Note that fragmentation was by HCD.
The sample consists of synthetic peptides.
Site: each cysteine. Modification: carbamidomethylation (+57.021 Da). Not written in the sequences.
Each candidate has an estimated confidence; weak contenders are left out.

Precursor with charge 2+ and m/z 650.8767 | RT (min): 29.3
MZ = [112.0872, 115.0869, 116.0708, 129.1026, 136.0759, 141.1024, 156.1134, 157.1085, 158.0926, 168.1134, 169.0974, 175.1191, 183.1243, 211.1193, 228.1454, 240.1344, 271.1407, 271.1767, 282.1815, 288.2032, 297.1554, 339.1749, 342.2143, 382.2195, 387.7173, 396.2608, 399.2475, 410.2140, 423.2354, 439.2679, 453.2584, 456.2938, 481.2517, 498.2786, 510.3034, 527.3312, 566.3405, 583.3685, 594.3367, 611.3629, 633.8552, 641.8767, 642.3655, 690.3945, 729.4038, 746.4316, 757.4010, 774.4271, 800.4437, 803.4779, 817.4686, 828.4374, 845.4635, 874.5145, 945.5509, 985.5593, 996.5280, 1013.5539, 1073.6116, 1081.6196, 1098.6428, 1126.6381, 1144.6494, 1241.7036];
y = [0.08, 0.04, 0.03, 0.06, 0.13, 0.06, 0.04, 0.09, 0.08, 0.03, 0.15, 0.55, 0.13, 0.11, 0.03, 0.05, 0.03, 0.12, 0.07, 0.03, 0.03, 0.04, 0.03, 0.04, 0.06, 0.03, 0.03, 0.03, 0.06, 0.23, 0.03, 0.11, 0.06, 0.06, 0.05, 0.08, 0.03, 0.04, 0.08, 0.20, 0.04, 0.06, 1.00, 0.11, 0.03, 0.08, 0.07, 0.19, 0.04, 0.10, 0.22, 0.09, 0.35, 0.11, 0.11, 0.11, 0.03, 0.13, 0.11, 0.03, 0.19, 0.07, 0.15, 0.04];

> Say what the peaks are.
y1 +R = 175.1191, y2 +L = 288.2032, y4 +PA = 456.2938, y5 +A = 527.3312, y6 +Y = 690.3945, y7 +L = 803.4779, y8 +A = 874.5145, y9 +A = 945.5509, y10 +Q = 1073.6116, y11 +A = 1144.6494, b2 +RA = 228.1454, b5 +QAA = 498.2786, b6 +L = 611.3629, b7 +Y = 774.4271, b7(2+) = 387.7173, b8 +A = 845.4635, b8(2+) = 423.2354, b10 +PA = 1013.5539, b11 +L = 1126.6381, y1-H2O = 157.1085, y1-NH3 = 158.0926, y2-NH3 = 271.1767, y3-NH3 = 342.2143, y4-NH3 = 439.2679, y5-NH3 = 510.3034, b2-NH3 = 211.1193, b3-NH3 = 339.1749, b4-NH3 = 410.2140, b5-NH3 = 481.2517, b6-NH3 = 594.3367, b7-NH3 = 757.4010, b8-NH3 = 828.4374, b10-NH3 = 996.5280, a6 = 583.3685, a7 = 746.4316, a8 = 817.4686, a10 = 985.5593, a11 = 1098.6428, parent-H2O(2+) = 641.8767, parent-NH3(2+) = 642.3655, internal AP-CO = 141.1024, internal AP = 169.0974, internal APA = 240.1344, internal AQA = 271.1407, internal PAL = 282.1815, imm. R-NH3 = 112.0872, imm. Y = 136.0759

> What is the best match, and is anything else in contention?
RAQAALYAPALR - 99%

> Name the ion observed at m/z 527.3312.
The ion y5 gives the peak at m/z 527.3312; it corresponds to the last 5 residues (APALR), charge 1+.

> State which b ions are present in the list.
b2, b5, b6, b7, b8, b10 and b11.

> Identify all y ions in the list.
y1, y2, y4, y5, y6, y7, y8, y9, y10 and y11.

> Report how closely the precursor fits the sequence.
Theoretical m/z 650.8779; mass error -1.8 ppm.